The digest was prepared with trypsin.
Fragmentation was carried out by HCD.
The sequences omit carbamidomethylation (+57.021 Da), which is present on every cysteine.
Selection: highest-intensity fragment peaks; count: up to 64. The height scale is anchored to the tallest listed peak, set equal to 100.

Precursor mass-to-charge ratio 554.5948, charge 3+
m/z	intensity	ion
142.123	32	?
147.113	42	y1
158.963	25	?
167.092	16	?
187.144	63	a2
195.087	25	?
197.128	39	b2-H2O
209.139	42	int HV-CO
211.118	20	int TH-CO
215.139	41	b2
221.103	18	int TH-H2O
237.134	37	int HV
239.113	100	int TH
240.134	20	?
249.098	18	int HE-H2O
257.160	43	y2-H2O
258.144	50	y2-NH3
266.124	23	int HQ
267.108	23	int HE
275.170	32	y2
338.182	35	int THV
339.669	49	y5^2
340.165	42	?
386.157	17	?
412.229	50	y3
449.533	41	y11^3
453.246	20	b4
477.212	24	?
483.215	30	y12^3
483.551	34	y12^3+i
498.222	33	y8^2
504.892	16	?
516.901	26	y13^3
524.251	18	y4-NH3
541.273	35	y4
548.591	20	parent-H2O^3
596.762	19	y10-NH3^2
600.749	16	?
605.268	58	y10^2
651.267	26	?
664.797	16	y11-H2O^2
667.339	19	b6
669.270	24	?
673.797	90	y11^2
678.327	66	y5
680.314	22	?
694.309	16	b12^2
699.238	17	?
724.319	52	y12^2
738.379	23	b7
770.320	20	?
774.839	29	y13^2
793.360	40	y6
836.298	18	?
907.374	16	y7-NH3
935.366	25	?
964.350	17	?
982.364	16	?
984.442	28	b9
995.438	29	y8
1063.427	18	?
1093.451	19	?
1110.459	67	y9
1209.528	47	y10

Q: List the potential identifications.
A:
1. LTTHVDAMDHEHQK (prob. 99%)